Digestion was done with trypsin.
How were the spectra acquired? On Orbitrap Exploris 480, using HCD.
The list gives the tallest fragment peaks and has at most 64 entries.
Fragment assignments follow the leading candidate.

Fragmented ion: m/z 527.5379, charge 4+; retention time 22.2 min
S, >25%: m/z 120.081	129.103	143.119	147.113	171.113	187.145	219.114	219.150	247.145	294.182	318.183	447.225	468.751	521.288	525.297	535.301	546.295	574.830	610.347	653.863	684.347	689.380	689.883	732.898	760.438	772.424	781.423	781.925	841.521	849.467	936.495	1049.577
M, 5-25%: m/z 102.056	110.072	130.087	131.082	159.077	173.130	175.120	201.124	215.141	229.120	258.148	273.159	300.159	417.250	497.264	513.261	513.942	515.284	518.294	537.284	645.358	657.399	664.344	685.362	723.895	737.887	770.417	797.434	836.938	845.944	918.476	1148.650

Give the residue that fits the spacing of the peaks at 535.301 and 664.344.
Observed 129.043, residue mass 129.043, matched to glutamate (E).

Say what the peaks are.
y1 = 147.113; y5 = 535.301; y6 = 664.344; y8 = 849.467; y9 = 936.495; y9^2+ = 468.751; y10 = 1049.577; y10^2+ = 525.297; y11 = 1148.650; y11^2+ = 574.830; y12^2+ = 610.347; y13^2+ = 653.863; y14^2+ = 689.380; y15^2+ = 732.898; y16^2+ = 781.423; y16^3+ = 521.288; y17^2+ = 845.944; b2 = 247.145; b3 = 318.183; b4 = 417.250; b5 = 546.295; y1-H2O = 129.103; y1-NH3 = 130.087; y9-H2O = 918.476; y15-H2O^2+ = 723.895; y16-H2O^2+ = 772.424; y17-H2O^2+ = 836.938; a2 = 219.150; SA-CO internal = 131.082; AV-CO internal = 143.119; SA internal = 159.077; AV internal = 171.113; LS-CO internal = 173.130; LS internal = 201.124; FA internal = 219.114; VE internal = 229.120; KE internal = 258.148; SGK internal = 273.159; AVE internal = 300.159; FAVE internal = 447.225; imm. E = 102.056; imm. H = 110.072; imm. F = 120.081; y14^2+ isotope = 689.883; y16^2+ isotope = 781.925

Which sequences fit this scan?
VFAVEPSASAVLSGKEPGPHK - firm

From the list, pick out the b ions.
b2, b3, b4 and b5.

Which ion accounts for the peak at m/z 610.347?
m/z 610.347 corresponds to y12^2+, i.e. the last 12 residues (AVLSGKEPGPHK), charge 2+.